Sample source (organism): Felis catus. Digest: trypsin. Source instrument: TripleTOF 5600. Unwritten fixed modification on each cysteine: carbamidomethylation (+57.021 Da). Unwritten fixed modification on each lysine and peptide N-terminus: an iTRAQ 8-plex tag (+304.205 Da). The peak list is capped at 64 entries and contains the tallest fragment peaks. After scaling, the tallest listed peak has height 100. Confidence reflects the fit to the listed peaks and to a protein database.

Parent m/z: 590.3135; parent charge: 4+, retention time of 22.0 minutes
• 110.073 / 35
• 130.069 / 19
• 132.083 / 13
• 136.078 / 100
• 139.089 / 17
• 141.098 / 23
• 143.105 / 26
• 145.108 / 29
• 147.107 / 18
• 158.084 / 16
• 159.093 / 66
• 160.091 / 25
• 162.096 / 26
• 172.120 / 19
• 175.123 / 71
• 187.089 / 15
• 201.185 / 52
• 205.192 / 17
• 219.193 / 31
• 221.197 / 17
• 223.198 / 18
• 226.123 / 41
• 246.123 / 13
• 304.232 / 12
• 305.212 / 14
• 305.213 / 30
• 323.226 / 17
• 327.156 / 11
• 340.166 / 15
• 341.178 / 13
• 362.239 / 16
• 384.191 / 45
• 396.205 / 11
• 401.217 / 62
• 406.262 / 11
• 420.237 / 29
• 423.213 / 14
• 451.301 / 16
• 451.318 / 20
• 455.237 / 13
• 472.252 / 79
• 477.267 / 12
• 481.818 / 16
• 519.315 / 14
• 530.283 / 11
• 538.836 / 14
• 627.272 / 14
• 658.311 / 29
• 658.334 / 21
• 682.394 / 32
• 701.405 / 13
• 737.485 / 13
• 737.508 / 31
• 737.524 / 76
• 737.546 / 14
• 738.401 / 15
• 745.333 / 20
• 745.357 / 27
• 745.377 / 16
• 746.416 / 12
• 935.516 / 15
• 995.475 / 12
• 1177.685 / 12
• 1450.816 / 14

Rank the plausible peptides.
KPQNTADSYSWAPER
P(correct): 90%

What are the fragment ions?
m/z 136.08: Imm-Y
m/z 159.09: Imm-W
m/z 305.21: whole tag
m/z 384.19: y3-NH3+
m/z 401.22: y3+
m/z 472.25: y4+
m/z 481.82: b3++
m/z 538.84: b4++
m/z 627.27: internal PQNTAD
m/z 658.33: y5+
m/z 682.39: b7++
m/z 737.51: b1+
m/z 745.36: y6+
m/z 995.48: y8+
m/z 1450.82: b8+

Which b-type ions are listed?
b1, b3, b4, b7 and b8.

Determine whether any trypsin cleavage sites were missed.
There are none.

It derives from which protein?
CD93 molecule (CD93, A0ABI7VVP1), residues 616 to 630.

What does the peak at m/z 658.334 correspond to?
The peak at m/z 658.334 is assigned to y5+, which represents the last 5 residues (WAPER), charge 1+.